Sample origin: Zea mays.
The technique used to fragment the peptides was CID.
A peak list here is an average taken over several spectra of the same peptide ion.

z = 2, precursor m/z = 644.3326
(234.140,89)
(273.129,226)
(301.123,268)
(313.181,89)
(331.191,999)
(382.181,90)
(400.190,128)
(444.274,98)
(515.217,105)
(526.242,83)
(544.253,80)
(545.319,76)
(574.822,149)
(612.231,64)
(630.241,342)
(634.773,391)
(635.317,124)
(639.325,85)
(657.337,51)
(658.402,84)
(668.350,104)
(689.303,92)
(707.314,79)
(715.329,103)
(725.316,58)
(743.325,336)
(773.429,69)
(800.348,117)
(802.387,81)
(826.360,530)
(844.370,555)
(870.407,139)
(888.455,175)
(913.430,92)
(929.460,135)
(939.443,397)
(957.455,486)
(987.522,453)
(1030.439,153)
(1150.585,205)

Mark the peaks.
ion	m/z
y2	234.140
y3	331.191
y4	444.274
y5	545.319
y6	658.402
y7	773.429
y8	888.455
y9	987.522
y10	1150.585
b2	301.123
b3	400.190
b4	515.217
b5	630.241
b6	743.325
b7	844.370
b8	957.455
y3-18	313.181
b3-18	382.181
b5-18	612.231
b6-18	725.316
b7-18	826.360
b8-18	939.443
a2	273.129
a6	715.329
a8	929.460
parent-18^2	635.317

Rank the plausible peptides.
HYVDDITIPSK
Confidence in the match: 99%